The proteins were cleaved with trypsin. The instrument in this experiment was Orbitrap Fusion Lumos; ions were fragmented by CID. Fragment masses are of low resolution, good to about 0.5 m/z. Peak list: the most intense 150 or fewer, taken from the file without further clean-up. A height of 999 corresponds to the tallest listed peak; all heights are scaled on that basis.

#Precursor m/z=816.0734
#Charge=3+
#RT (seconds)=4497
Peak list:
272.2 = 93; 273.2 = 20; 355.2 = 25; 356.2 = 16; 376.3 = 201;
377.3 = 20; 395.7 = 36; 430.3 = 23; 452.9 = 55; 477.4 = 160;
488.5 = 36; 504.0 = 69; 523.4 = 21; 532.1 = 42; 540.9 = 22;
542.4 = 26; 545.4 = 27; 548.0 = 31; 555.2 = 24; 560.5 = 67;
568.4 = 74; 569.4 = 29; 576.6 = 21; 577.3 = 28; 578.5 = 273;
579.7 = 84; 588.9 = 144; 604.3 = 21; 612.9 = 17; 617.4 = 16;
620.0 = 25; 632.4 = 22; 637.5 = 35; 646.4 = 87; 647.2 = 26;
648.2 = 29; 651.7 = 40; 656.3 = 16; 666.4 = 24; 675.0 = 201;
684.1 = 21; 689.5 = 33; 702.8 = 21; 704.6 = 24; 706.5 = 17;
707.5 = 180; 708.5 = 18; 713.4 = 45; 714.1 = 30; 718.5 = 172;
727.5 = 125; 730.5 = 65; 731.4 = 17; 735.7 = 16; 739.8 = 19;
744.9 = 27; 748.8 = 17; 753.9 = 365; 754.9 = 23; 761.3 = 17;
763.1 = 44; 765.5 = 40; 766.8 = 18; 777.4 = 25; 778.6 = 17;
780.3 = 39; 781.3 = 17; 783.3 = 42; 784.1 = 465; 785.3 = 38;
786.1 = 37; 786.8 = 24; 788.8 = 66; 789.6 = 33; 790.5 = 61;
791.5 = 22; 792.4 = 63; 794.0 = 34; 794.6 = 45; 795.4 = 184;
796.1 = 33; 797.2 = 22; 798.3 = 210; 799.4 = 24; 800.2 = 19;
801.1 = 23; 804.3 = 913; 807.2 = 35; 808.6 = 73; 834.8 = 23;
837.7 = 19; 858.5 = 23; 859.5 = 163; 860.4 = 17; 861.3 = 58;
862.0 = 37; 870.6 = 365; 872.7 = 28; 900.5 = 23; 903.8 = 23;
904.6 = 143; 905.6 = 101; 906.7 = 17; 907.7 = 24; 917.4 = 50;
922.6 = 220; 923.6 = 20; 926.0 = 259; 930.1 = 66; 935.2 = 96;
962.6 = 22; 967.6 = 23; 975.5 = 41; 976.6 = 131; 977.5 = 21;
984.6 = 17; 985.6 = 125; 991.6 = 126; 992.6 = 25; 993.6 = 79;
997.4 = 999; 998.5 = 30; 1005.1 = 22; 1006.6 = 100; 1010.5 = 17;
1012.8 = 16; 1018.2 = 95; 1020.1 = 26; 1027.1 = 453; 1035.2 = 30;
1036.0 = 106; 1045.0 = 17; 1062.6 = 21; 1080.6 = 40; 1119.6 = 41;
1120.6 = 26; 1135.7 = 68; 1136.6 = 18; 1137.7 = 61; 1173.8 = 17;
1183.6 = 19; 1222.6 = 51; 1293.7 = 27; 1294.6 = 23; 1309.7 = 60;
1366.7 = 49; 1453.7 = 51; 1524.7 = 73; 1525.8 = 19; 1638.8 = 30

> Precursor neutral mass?
2445.198 Da; that is (m/z − 1.00728) times 3.

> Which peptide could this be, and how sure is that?
(+229.16)-SENGLEFT(+27.99)SSGSANTETTK(+229.16)
Estimated confidence: 0.85
Competing matches: none in contention

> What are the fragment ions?
m/z 376.3: y1
m/z 377.3: y1 iso1
m/z 477.4: y2
m/z 578.5: y3
m/z 617.4: b4
m/z 646.4: b10-H2O++
m/z 675.0: b11-H2O++
m/z 689.5: y4-H2O
m/z 707.5: y4
m/z 708.5: y4 iso1
m/z 718.5: b12-H2O++
m/z 727.5: b12++
m/z 730.5: b5
m/z 731.4: b5 iso1
m/z 753.9: b13-H2O++
m/z 790.5: y5-H2O
m/z 794.6: y13++
m/z 808.6: y5
m/z 859.5: b6
m/z 860.4: b6 iso1
m/z 870.6: b15++
m/z 904.6: y6-H2O
m/z 905.6: y6-H2O iso1
m/z 922.6: y6
m/z 923.6: y6 iso1
m/z 926.0: b16-H2O++
m/z 935.2: b16++ or y16-H2O++
m/z 976.6: y7-NH3 or b17-H2O++
m/z 985.6: b17++
m/z 993.6: y7
m/z 1006.6: b7
m/z 1027.1: b18-H2O++
m/z 1036.0: b18++
m/z 1062.6: y8-H2O
m/z 1080.6: y8
m/z 1135.7: b8
m/z 1136.6: b8 iso1
m/z 1137.7: y9
m/z 1222.6: b9
m/z 1309.7: b10
m/z 1366.7: b11
m/z 1453.7: b12
m/z 1524.7: b13
m/z 1525.8: b13 iso1
m/z 1638.8: b14

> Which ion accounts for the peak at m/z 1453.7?
The ion observed at m/z 1453.7 is b12. It represents the first 12 residues (SENGLEFTSSGS), charge 1+.

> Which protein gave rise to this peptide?
Non-selective voltage-gated ion channel VDAC1 (VDAC1, P21796), residues 35 to 53.

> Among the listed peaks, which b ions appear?
b4, b5, b6, b7, b8, b9, b10, b11, b12, b13, b14, b15, b17 and b18.